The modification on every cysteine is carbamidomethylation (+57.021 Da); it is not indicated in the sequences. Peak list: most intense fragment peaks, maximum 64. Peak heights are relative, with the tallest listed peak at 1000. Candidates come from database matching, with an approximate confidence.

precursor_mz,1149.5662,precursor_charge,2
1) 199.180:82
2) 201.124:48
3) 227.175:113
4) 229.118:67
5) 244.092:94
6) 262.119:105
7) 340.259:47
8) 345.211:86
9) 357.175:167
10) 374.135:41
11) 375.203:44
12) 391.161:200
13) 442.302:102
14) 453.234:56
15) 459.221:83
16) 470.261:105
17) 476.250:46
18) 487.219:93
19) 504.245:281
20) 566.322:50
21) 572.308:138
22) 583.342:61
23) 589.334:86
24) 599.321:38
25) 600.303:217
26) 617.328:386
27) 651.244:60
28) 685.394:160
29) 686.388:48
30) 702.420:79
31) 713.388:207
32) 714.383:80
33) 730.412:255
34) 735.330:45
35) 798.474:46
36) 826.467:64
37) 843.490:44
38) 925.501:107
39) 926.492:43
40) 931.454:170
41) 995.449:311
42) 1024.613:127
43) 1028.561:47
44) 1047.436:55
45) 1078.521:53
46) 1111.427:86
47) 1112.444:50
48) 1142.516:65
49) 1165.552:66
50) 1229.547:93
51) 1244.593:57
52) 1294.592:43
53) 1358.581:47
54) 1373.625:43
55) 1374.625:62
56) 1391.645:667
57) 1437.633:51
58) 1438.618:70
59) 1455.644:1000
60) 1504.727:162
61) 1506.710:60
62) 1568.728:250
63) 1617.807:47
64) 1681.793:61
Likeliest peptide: LIFNEILPESFPYM(ox)NEPTK [0.90]
Mods: oxidation on M14
Formula: C107H160N22O32S
Explained intensity: 75%
Protein's organism: Bacillus atrophaeus
Neutral mass: 2297.118 Da
Order taken from the database: F3-E5, P12-Y13, M14-E16, P17-K19
What each peak is:
ion	m/z
a2	199.180
b2	227.175
NE internal	244.092
FN internal	262.119
y3	345.211
NEI internal	357.175
IFN internal	375.203
FNE internal	391.161
NEIL internal	470.261
IFNE internal	504.245
a5	589.334
b5-H2O	599.321
b5-NH3	600.303
b5	617.328
PYM(ox)NE internal	651.244
a6	702.420
b6-NH3	713.388
b6	730.412
y6	735.330
b7-NH3	826.467
b7	843.490
y8-CH4SO	931.454
y8	995.449
y9-CH4SO	1078.521
y9	1142.516
y10-CH4SO	1165.552
y10	1229.547
y11-CH4SO	1294.592
y11	1358.581
y12-CH4SO	1391.645
y12-H2O	1437.633
y12-NH3	1438.618
y12	1455.644
y13-CH4SO	1504.727
y13	1568.728
y14-CH4SO	1617.807

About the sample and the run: Sample origin: Bacillus atrophaeus ATCC 9372. Digestion enzyme: trypsin. Acquisition instrument: Q Exactive HF.